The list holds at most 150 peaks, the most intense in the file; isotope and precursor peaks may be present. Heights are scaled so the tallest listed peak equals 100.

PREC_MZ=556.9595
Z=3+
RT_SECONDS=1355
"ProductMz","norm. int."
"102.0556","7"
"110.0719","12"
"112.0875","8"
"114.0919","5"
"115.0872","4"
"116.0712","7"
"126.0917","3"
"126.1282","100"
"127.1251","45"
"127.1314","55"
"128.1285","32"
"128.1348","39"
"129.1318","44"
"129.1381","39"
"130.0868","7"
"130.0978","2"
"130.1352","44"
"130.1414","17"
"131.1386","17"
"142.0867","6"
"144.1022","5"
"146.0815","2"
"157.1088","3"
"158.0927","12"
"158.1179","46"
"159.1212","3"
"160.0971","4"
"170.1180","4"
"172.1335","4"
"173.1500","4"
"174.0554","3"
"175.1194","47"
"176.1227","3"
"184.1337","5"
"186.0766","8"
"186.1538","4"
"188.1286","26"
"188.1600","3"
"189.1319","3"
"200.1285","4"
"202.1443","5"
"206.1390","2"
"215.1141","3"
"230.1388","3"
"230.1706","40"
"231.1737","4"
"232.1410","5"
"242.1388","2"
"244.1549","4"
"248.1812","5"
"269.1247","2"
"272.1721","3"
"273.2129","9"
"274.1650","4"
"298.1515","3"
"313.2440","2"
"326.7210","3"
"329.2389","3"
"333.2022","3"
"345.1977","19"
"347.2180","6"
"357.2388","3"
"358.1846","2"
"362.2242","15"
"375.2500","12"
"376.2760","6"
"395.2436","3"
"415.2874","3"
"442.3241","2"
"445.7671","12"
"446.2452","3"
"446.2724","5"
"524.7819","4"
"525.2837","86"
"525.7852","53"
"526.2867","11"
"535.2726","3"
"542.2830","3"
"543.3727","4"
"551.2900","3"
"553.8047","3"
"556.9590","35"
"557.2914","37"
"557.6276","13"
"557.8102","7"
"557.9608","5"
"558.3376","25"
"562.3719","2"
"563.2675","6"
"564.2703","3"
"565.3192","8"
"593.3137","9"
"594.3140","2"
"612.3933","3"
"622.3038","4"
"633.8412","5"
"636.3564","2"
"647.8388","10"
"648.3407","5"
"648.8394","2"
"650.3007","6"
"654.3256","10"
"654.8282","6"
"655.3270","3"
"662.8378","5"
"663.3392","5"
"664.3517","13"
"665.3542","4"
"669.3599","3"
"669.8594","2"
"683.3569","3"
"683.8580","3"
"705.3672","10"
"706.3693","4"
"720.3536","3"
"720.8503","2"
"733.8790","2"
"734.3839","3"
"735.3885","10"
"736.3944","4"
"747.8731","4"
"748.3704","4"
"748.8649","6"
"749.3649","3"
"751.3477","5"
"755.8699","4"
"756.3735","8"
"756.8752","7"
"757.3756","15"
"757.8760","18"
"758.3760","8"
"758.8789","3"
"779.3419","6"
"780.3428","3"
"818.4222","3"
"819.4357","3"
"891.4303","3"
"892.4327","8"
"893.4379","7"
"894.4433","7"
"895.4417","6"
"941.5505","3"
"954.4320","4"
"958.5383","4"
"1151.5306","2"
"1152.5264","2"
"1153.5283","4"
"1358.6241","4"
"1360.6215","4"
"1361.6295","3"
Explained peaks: immonium E = 102.0556 | immonium R-NH3 = 112.0875 | tag reporter = 126.1282 | tag reporter = 127.1251 | tag reporter = 127.1314 | tag reporter = 128.1285 | tag reporter = 128.1348 | tag reporter = 129.1318 | tag reporter = 129.1381 | tag reporter = 130.1352 | tag reporter = 130.1414 | tag reporter = 131.1386 | y1-H2O = 157.1088 | y1-NH3 = 158.0927 | y1 = 175.1194 | y1 iso1 = 176.1227 | whole tag = 230.1706 | whole tag iso1 = 231.1737 | b1 = 345.1977 | y5^2+ = 395.2436 | y6^2+ = 445.7671 | y6^2+ iso1 = 446.2724 | a2 = 535.2726 | y8^2+ = 553.8047 | prec^3+ = 556.9590 | prec^3+ iso1 = 557.2914 | prec^3+ iso2 = 557.6276 | prec^3+ iso3 = 557.9608 | b2 = 563.2675 | b2 iso1 = 564.2703 | a3 = 622.3038 | b7^2+ = 647.8388 | b7^2+ iso1 = 648.3407 | b7^2+ iso2 = 648.8394 | b3 = 650.3007 | y9-NH3^2+ = 654.3256 | y9-NH3^2+ iso1 = 654.8282 | y9-NH3^2+ iso2 = 655.3270 | y9^2+ = 662.8378 | y9^2+ iso1 = 663.3392 | b8^2+ = 683.3569 | b8^2+ iso1 = 683.8580 | b9^2+ = 747.8731 | b9^2+ iso1 = 748.3704 | a4 = 751.3477 | b4 = 779.3419 | b4 iso1 = 780.3428
Match: (tmt)-DW(diox)SETGK(tmt)AER (90%)
Mods: a TMT 6/10/11-plex tag on the N-terminus, dioxidation on W2 and a TMT 6/10/11-plex tag on K7
Formula: C65[13C]8H115N17[15N]2O25
Calculated mass: 1667.8521 Da
Species: Mus musculus
Observed mass: 1667.857 Da
Residues whose order the peaks leave open: G6-K7

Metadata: The sample derives from Mus musculus. The sample: strain: C57BL/6 background; material: tibialis anterior muscle; health: mixed: healthy and Duchenne muscular dystrophy models; time: 16 weeks of age; multiplexed genotypes: wild type, mdx, mdx52 (3 mice each); fraction: IEF fraction 57. The protease here was trypsin. Acquired on Q Exactive with HCD.